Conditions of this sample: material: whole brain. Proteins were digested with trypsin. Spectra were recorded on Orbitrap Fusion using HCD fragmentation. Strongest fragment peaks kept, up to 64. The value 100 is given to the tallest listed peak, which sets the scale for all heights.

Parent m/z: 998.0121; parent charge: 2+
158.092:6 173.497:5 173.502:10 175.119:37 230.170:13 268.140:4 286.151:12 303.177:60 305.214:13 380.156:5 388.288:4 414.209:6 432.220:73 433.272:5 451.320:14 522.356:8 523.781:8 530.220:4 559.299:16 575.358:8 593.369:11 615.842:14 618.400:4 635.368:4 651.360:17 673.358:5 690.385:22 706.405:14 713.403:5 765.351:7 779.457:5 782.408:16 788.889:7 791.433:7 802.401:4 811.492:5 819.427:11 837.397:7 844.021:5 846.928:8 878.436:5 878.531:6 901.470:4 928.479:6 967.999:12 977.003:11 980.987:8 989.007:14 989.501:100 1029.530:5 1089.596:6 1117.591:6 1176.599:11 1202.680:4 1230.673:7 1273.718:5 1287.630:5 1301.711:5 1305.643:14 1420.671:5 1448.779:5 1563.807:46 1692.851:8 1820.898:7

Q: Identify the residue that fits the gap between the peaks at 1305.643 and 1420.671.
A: The gap equals 115.028 and corresponds to aspartate (D), which has a residue mass of 115.027.

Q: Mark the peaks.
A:
- 175.119: y1
- 303.177: y2
- 432.220: y3
- 765.351: y6
- 878.436: y7
- 1176.599: y10
- 1305.643: y11
- 1420.671: y12
- 788.889: y13^2+
- 575.358: b2
- 690.385: b3
- 819.427: b4
- 1117.591: b7
- 559.299: b7^2+
- 1230.673: b8
- 615.842: b8^2+
- 1301.711: b9
- 651.360: b9^2+
- 1448.779: b10
- 1563.807: b11
- 782.408: b11^2+
- 1692.851: b12
- 846.928: b12^2+
- 1820.898: b13
- 158.092: y1-NH3
- 286.151: y2-NH3
- 414.209: y3-H2O
- 530.220: y4-NH3
- 1287.630: y11-H2O
- 673.358: b3-NH3
- 802.401: b4-NH3
- 901.470: b5-NH3
- 1029.530: b6-NH3
- 791.433: a4
- 1089.596: a7
- 1202.680: a8
- 1273.718: a9
- 989.007: prec-H2O^2+
- 989.501: prec-NH3^2+
- 305.214: whole tag

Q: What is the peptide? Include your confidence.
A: [TMTpro]-NRDEVQALAFDEQR [firm]

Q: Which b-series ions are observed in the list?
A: b2, b3, b4, b7, b8, b9, b10, b11, b12 and b13.

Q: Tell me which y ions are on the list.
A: y1, y2, y3, y6, y7, y10, y11, y12 and y13.